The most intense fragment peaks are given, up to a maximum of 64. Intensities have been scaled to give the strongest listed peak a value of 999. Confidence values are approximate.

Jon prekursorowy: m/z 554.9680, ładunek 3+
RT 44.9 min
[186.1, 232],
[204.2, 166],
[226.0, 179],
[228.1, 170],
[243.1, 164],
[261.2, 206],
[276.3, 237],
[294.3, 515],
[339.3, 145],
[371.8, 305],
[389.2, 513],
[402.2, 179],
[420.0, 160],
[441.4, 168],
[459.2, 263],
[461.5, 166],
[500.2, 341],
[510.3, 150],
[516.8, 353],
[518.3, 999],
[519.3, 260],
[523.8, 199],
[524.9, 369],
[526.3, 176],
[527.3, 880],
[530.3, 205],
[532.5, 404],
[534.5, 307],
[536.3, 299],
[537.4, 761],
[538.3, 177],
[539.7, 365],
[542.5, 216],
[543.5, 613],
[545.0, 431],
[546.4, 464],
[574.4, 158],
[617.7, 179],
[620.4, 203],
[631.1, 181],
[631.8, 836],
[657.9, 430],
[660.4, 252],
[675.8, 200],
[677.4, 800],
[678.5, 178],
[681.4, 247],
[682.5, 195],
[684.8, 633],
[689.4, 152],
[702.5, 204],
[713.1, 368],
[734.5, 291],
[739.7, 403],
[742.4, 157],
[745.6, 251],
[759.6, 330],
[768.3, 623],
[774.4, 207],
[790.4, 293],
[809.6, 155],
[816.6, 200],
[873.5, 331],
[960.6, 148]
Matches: {"KGTDFQLNQLEGK(cam)K": "tentative", "KGTDFQLNQLEGKK(cam)": "speculative"}
Positional isomers that this scan does not fully resolve.
Fragment ions, taking the likeliest candidate: {"389.2": "y3 +GK(cam)K", "518.3": "y4 +E", "873.5": "y7 +NQL", "631.8": "y10^2+ +FQL", "739.7": "y12^2+ +TD", "768.3": "y13^2+ +G", "186.1": "b2 +KG", "402.2": "b4 +TD", "677.4": "b6 +FQ", "339.3": "b6^2+", "790.4": "b7 +L", "516.8": "b9^2+ +NQ", "742.4": "y6-NH3", "660.4": "b6-NH3", "519.3": "y4 iso1", "678.5": "b6 iso1"}

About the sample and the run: Origin (species): Mus musculus. Peptides were produced with trypsin as the protease. Instrument used: LTQ Orbitrap Elite. Fragmentation used: CID. Fragments were measured at unit resolution, so match them within 0.5 m/z.